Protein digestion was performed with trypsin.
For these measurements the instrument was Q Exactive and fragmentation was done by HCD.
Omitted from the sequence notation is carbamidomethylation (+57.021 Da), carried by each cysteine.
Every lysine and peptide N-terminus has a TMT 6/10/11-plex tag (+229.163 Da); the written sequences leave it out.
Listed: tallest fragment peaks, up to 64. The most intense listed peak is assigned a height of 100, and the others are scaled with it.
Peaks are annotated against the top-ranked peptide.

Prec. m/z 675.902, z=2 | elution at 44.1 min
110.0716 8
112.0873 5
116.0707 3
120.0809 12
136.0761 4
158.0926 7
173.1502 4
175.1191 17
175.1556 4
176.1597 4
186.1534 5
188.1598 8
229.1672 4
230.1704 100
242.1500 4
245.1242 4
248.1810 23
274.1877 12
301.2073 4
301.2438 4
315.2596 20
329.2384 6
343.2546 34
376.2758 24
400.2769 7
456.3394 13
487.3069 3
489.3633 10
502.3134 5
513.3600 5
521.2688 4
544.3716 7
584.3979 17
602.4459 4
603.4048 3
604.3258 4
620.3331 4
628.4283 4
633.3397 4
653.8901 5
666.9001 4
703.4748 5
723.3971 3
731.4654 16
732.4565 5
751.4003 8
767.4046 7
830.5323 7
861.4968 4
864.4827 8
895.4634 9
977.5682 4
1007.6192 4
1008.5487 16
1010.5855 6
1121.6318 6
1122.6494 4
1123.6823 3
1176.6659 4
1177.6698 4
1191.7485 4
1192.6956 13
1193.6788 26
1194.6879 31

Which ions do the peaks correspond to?
175.1191: y1 +R
521.2688: y5
620.3331: y6 +V
767.4046: y7 +F
895.4634: y8 +Q
1008.5487: y9 +L
343.2546: b1 +L
456.3394: b2 +L
584.3979: b3 +Q
731.4654: b4 +F
830.5323: b5 +V
158.0926: y1-NH3
245.1242: y2-NH3
315.2596: a1
703.4748: a4
666.9001: prec-H2O++
112.0873: immonium R-NH3
120.0809: immonium F
230.1704: tag ion

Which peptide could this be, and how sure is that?
- LLQFVTGTSR, probability 0.85
- LLQFVTGSTR, probability 0.15
Different peptides fit this precursor.

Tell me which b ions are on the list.
b1, b2, b3, b4 and b5.

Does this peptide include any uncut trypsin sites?
Missed sites: 0.